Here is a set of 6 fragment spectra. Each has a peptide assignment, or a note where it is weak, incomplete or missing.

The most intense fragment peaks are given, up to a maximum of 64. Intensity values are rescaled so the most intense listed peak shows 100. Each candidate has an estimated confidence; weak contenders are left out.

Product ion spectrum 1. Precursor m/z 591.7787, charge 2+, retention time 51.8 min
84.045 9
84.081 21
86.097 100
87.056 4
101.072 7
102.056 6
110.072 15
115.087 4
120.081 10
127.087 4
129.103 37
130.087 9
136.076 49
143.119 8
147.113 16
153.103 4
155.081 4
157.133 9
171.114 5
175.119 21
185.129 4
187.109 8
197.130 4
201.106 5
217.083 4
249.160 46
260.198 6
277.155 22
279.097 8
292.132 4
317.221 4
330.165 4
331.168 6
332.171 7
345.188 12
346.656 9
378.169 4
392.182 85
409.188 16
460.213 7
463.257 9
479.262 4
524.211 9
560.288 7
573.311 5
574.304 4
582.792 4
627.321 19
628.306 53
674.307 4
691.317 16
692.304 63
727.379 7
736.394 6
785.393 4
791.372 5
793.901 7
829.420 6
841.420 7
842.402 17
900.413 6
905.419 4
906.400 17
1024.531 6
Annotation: 86.097 immonium L/I; 136.076 immonium Y; 175.119 y1; 197.130 internal VP; 249.160 a2; 277.155 b2; 279.097 internal YD; 345.188 y3-CH4SO; 346.656 y6++; 378.169 internal YDV; 392.182 b3; 409.188 y3; 460.213 y4-CH4SO; 524.211 y4; 628.306 y6-CH4SO; 692.304 y6; 727.379 y7-CH4SO; 791.372 y7; 842.402 y8-CH4SO; 906.400 y8
Best candidate: LYDVPAN[+0.9840]SM[+15.9949]R (confidence 0.99)
Monoisotopic mass: 1181.5387 Da
Intensity explained: 62%
From protein: Mitotic checkpoint protein BUB3 (BUB3, O43684)

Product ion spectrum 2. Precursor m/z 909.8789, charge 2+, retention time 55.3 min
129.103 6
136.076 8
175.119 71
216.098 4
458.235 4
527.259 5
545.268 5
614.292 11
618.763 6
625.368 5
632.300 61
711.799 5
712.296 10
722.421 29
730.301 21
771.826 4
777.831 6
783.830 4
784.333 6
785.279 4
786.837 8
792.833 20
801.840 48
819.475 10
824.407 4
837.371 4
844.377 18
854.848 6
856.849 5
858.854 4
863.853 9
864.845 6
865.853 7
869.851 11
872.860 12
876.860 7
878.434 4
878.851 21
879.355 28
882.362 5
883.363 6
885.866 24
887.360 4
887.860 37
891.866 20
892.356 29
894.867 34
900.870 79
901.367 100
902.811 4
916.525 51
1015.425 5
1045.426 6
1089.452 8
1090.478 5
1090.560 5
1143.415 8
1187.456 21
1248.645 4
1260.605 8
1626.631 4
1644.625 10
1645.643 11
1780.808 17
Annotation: 136.076 immonium Y; 175.119 y1; 458.235 y4; 527.259 y5-H2O; 545.268 y5; 614.292 y6-H2O; 632.300 y6; 730.301 y7-NH3; 844.377 y8; 900.870 prec-H2O++; 901.367 prec-NH3++; 1187.456 b11; 1626.631 b16-H2O; 1644.625 b16
Best candidate: TDYNASVSVPDSSGPER + a calcium ion in place of two protons (+37.947 Da) (site open) (confidence 0.25)

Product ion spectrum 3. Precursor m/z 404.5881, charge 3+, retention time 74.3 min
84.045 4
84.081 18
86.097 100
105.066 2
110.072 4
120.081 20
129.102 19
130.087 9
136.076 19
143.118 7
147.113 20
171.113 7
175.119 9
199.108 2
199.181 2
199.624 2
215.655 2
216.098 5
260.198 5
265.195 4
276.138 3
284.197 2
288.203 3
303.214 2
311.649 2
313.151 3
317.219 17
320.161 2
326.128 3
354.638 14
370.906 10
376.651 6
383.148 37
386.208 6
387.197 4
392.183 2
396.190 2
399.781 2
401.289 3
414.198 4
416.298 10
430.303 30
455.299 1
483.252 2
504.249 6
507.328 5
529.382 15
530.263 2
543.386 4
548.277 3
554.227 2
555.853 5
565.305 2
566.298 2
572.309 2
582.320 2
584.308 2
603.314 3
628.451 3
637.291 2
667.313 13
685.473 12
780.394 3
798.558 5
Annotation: 84.045 immonium Q-NH3; 84.081 immonium K-NH3; 86.097 immonium L/I; 129.102 y1-H2O; 130.087 y1-NH3; 143.118 a1; 147.113 y1; 171.113 b1; 260.198 y2; 284.197 internal LGI; 386.208 a3; 396.190 b3-H2O; 399.781 y7++; 414.198 b3; 455.299 y8-NH3++; 566.298 b5-H2O; 584.308 b5; 628.451 y5; 685.473 y6; 798.558 y7
Best candidate: [+57.0215]-LDQLGIRVLK (confidence 0.55) or [+57.0215]-LDLQGIRVLK (confidence 0.15)

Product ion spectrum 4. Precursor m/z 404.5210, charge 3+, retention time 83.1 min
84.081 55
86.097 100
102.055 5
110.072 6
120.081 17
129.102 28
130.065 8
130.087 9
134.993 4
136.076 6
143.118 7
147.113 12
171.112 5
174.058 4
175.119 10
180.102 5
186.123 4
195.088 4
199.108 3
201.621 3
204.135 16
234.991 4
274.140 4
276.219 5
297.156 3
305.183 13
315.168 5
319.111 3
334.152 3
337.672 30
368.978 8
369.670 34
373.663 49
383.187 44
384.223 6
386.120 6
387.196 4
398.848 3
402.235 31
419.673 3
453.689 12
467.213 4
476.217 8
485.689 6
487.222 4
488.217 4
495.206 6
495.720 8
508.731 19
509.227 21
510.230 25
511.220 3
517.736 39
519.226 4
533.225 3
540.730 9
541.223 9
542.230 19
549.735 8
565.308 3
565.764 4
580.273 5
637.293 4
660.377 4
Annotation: 84.081 immonium K-NH3; 86.097 immonium L/I; 129.102 y1-H2O; 130.087 y1-NH3; 147.113 y1; 186.123 y2-H2O; 201.621 y4++; 204.135 y2; 305.183 y3; 383.187 prec-CH4SO+++; 384.223 y4-H2O; 398.848 prec-NH3+++; 402.235 y4; 419.673 y7++; 467.213 y8-H2O++; 476.217 y8++; 517.736 y9-CH4SO++; 540.730 y9-H2O++; 541.223 y9-NH3++; 549.735 y9++
Best candidate: IM[+15.9949]LPWDPTGK, carrying a calcium ion in place of two protons (+37.947 Da) at an undetermined site (confidence 0.90)
From protein: Small ribosomal subunit protein uS3 (RPS3, P23396)

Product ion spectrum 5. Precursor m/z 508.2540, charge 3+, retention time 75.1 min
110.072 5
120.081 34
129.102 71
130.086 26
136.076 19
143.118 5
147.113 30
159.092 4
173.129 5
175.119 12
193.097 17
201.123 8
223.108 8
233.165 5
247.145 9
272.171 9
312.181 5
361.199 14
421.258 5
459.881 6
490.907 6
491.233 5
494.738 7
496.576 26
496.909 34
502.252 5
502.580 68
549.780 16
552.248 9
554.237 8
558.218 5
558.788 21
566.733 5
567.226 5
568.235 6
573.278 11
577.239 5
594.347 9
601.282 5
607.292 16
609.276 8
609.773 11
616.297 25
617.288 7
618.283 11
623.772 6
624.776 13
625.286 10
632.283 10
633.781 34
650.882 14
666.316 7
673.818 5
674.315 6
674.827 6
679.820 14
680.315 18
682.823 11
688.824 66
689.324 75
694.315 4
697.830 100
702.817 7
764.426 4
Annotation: 120.081 immonium F; 129.102 y1-H2O; 130.086 y1-NH3; 136.076 immonium Y; 147.113 y1; 173.129 internal SL-CO; 201.123 internal SL; 502.252 prec-H2O+++; 502.580 prec-NH3+++; 549.780 y10-H2O++; 558.788 y10++; 566.733 b10-H2O++; 567.226 b10-NH3++; 607.292 b5-H2O; 616.297 y11++; 623.772 b11-NH3++; 632.283 b11++; 679.820 b12-H2O++; 680.315 b12-NH3++; 688.824 b12++; 689.324 y12-NH3++; 697.830 y12++
Best candidate: KYDAFLASESLIK + a calcium ion in place of two protons (+37.947 Da) (site open) (confidence 0.90)
From protein: Large ribosomal subunit protein uL1 (RPL10A, P62906)

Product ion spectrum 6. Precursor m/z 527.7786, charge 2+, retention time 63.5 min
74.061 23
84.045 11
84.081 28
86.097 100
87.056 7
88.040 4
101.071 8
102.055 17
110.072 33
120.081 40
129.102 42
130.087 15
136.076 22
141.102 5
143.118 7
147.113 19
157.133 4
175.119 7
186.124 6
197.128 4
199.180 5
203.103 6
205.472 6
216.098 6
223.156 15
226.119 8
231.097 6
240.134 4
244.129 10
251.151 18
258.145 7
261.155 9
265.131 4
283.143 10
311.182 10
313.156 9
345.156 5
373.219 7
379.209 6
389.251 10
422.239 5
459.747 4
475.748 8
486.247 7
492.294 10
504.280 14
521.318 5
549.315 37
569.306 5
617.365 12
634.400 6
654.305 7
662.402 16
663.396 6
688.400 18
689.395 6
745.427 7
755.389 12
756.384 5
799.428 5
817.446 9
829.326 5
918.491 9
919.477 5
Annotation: 84.045 immonium Q-NH3; 84.081 immonium K-NH3; 87.056 immonium N; 101.071 immonium Q; 120.081 immonium F; 129.102 y1-H2O; 130.087 y1-NH3; 147.113 y1; 258.145 y2-NH3; 283.143 b2-NH3; 422.239 y3; 486.247 b3; 569.306 y4; 755.389 y5
Best candidate: [+57.0215]-NKWFFQK (confidence 0.35) or NK[+57.0215]WFFQK (confidence 0.20)

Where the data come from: The origin of the sample is Homo sapiens. The digesting enzyme was trypsin. Note that the data were acquired on Q Exactive HF with HCD fragmentation.